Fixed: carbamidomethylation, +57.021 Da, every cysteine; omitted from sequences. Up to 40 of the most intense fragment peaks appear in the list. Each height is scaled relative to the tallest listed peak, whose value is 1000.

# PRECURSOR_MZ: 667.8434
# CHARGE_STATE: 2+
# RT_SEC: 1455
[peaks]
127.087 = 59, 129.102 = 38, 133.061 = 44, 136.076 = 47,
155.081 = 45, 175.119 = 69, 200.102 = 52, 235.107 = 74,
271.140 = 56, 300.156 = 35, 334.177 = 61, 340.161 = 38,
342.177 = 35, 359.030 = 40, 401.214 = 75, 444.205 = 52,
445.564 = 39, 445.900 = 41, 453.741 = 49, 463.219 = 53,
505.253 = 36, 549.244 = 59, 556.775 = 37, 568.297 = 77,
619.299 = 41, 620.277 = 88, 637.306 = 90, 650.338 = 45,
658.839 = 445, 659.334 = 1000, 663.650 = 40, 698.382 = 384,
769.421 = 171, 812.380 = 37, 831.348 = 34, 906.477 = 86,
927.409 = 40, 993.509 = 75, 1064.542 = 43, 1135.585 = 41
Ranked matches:
  QAAASHAPSLPER	0.99
Modifications: none | Monoisotopic mass: 1333.6739 Da | Precursor mass error: -1.2 ppm | Explained intensity: 76% | From protein: Ankyrin-3 (Ank3, O70511) | Residues: 2002-2014 | Order not fixed by the main ion series: Q1-A2, P8-L10, P11-E12
Annotated peaks: 175.12 is y1+, 200.10 is b2+, 271.14 is b3+, 342.18 is b4+, 401.21 is y3+, 453.74 is y8++, 549.24 is b6-NH3+, 568.30 is y11++, 619.30 is b7-H2O+, 620.28 is b7-NH3+, 637.31 is b7+, 658.84 is prec-H2O++, 659.33 is prec-NH3++, 698.38 is y6+, 769.42 is y7+, 906.48 is y8+, 993.51 is y9+, 1064.54 is y10+, 1135.59 is y11+

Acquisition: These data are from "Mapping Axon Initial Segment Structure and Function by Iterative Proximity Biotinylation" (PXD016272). The sample was taken from Rattus norvegicus. Proteins were digested with trypsin. Peptides were fragmented with HCD.